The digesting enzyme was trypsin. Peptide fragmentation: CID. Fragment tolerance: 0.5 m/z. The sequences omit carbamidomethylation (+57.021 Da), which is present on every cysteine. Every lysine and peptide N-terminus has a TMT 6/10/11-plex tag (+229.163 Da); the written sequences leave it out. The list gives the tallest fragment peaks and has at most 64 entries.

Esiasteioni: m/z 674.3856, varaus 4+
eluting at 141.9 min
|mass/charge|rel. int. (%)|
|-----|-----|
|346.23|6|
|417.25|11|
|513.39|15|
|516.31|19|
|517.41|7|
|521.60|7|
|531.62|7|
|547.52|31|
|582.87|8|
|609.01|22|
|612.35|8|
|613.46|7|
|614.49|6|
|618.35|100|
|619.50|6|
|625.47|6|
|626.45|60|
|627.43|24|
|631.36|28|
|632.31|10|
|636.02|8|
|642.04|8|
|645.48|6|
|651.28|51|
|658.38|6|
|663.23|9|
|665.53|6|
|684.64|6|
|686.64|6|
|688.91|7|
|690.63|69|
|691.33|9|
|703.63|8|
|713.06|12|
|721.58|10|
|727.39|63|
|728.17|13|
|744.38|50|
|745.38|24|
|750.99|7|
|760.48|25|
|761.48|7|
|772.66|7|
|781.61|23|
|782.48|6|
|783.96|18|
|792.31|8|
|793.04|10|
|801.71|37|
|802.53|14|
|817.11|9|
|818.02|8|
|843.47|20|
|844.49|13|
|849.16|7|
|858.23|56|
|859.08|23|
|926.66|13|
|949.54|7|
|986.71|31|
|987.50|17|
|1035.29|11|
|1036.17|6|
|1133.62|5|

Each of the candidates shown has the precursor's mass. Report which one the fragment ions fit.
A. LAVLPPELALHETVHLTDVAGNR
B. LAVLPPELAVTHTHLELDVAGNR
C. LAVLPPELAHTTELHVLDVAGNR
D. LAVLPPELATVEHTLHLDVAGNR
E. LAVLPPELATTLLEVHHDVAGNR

Option C: LAVLPPELAHTTELHVLDVAGNR.

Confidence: 99%
Explained peaks: y3 at 346.23 | y4 at 417.25 | b3 at 513.39 | y5 at 516.31 | y5 iso1 at 517.41 | y10(2+) at 547.52 | b15(3+) at 618.35 | b4 at 626.45 | b4 iso1 at 627.43 | y6 at 631.36 | y6 iso1 at 632.31 | b10(2+) at 636.02 | b16(3+) at 651.28 | b11(2+) at 686.64 | y19(3+) at 690.63 | y13(2+) at 713.06 | b18(3+) or y7-NH3 at 727.39 | y7 at 744.38 | y7 iso1 at 745.38 | y14(2+) at 781.61 | b20(3+) at 783.96 | b13(2+) at 801.71 | y15(2+) at 817.11 | y8 at 843.47 | y8 iso1 at 844.49 | b14(2+) at 858.23 | b15(2+) at 926.66 | b7 at 949.54 | y18(2+) at 986.71 | y19(2+) at 1035.29 | b9 at 1133.62